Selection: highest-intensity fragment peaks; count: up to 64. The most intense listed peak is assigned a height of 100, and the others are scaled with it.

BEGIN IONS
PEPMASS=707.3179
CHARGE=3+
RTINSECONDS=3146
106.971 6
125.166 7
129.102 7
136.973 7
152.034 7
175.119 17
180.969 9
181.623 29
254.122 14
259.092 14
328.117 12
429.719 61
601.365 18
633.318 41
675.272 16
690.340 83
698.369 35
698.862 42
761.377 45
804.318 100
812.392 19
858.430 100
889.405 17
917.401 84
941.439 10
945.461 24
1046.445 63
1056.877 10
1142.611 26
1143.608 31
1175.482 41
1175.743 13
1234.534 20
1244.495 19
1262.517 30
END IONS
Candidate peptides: {"(+42.01)-MDRTEEIEESPAGPSSGSAK": "fairly high, 90%"}
Elemental formula: C85H138N24O37S
Monoisotopic mass: 2118.9375 Da
Error: -2.7 ppm
Share of listed intensity explained: 67%
Neutral mass: 2118.932 Da
Order not fixed by the main ion series: M1-E5, P14-K20
Peak labels: [(858.43, "y10"), (804.32, "b6"), (917.40, "b7"), (690.34, "y8"), (1046.45, "b8"), (429.72, "y10^2"), (761.38, "y9"), (633.32, "y7"), (1175.48, "b9"), (1262.52, "b10"), (945.46, "y11"), (889.41, "a7"), (675.27, "b5"), (259.09, "internal EE"), (129.10, "y1-H2O")]

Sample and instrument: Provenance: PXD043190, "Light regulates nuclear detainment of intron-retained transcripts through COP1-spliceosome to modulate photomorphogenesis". The sample originates from Arabidopsis thaliana. Immunoprecipitation of tagged DCS proteins, on-bead Lys-C/trypsin digestion, StageTip cleanup; Easy-nLC 1200 with a 35 cm C18 column, 75 min gradient; Orbitrap Eclipse DDA with HCD fragmentation and ion-trap MS2. Sample conditions: genotype: DCS2 overexpression (YFP tag); treatment: immunoprecipitation bait DCS2 (YFP tag). Proteolysis was carried out with trypsin. Fragmentation mode: HCD.